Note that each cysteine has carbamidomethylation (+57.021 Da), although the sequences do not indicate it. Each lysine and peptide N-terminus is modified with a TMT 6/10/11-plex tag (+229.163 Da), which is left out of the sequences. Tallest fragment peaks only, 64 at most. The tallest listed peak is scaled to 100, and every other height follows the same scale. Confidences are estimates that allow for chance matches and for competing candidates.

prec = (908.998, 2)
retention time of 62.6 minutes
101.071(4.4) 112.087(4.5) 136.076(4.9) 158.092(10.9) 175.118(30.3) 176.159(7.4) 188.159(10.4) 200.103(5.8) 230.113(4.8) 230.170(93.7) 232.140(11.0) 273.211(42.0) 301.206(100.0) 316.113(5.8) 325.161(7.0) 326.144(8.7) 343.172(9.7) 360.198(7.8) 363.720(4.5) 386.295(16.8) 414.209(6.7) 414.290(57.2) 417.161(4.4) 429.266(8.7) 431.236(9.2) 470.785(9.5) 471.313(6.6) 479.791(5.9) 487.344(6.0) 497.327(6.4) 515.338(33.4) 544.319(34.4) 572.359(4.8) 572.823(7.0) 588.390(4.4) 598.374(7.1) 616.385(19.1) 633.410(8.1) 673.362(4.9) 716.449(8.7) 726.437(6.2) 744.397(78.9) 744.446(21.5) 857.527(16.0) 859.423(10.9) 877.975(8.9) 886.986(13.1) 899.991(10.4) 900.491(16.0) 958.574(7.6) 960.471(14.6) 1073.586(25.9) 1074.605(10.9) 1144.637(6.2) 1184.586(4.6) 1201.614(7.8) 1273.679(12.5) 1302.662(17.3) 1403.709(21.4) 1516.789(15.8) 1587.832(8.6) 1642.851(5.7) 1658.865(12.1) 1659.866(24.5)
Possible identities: {"ALTTQLTDAELAQGR": 0.99}
Elemental formula: C74[13C]4H134N21[15N]O27
Explained intensity: 80%
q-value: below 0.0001
Measured neutral mass: 1815.981 Da
Order not shown by the fragments: none
Fragment ions:
101.071(4.4)[immonium Q] 112.087(4.5)[immonium R-NH3] 136.076(4.9)[?] 158.092(10.9)[y1-NH3] 175.118(30.3)[y1] 176.159(7.4)[?] 188.159(10.4)[?] 200.103(5.8)[internal-AQ] 230.113(4.8)[internal-TQ] 230.170(93.7)[whole tag] 232.140(11.0)[y2] 273.211(42.0)[a1] 301.206(100.0)[b1] 316.113(5.8)[internal-DAE] 325.161(7.0)[?] 326.144(8.7)[?] 343.172(9.7)[y3-NH3] 360.198(7.8)[y3] 363.720(4.5)[?] 386.295(16.8)[a2] 414.209(6.7)[y4-NH3] 414.290(57.2)[b2] 417.161(4.4)[internal-TDAE] 429.266(8.7)[?] 431.236(9.2)[y4] 470.785(9.5)[?] 471.313(6.6)[?] 479.791(5.9)[?] 487.344(6.0)[a3] 497.327(6.4)[b3-H2O] 515.338(33.4)[b3] 544.319(34.4)[y5] 572.359(4.8)[?] 572.823(7.0)[?] 588.390(4.4)[a4] 598.374(7.1)[b4-H2O] 616.385(19.1)[b4] 633.410(8.1)[?] 673.362(4.9)[y6] 716.449(8.7)[a5] 726.437(6.2)[b5-H2O] 744.397(78.9)[y7] 744.446(21.5)[b5] 857.527(16.0)[b6] 859.423(10.9)[y8] 877.975(8.9)[?] 886.986(13.1)[?] 899.991(10.4)[parent-H2O²⁺] 900.491(16.0)[parent-NH3²⁺] 958.574(7.6)[b7] 960.471(14.6)[y9] 1073.586(25.9)[?] 1074.605(10.9)[?] 1144.637(6.2)[b9] 1184.586(4.6)[y11-NH3] 1201.614(7.8)[y11] 1273.679(12.5)[b10] 1302.662(17.3)[y12] 1403.709(21.4)[y13] 1516.789(15.8)[y14] 1587.832(8.6)[?] 1642.851(5.7)[?] 1658.865(12.1)[?] 1659.866(24.5)[?]

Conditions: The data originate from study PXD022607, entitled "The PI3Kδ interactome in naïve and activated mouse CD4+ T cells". The sample comes from Mus musculus. Conditions of this sample: material: CD4+ T cell blasts; extract: streptavidin affinity purification; mixed: p110δ-AviTag vs control pull-down, unstimulated vs TCR-stimulated. Proteins were proteolysed with trypsin. Spectra were acquired by HCD fragmentation; the instrument was Q Exactive Plus.